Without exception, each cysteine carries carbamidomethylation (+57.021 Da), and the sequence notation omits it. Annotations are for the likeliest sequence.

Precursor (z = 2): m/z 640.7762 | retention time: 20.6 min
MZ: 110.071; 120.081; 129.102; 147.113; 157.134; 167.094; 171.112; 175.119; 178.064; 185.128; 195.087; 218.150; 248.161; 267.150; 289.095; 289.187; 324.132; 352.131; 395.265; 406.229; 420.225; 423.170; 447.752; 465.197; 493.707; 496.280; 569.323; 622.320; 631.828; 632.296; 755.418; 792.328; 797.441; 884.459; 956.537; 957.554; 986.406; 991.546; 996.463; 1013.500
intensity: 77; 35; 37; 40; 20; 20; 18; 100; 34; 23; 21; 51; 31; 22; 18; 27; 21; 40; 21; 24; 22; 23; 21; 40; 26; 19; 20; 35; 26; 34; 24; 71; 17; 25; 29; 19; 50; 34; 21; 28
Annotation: 175.119 -> y1 +R; 632.296 -> y5; 792.328 -> y6 +C; 465.197 -> y7 2+ +H; 986.406 -> y8 +G; 493.707 -> y8 2+; 267.150 -> a2; 110.071 -> immonium H; 120.081 -> immonium F
First choice: FFGHCNDLDR (99%)
Elemental formula: C55H77N17O17S | Monoisotopic mass: 1279.5404 Da | Observed mass: 1279.538 Da | Residues the ladder does not order: N6-D9

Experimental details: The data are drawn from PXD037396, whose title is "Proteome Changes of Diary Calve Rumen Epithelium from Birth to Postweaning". Species: Bos taurus. Conditions of this sample: strain: Holstein; material: rumen epithelium. The proteins had been digested by trypsin. Measured on Q Exactive HF (HCD).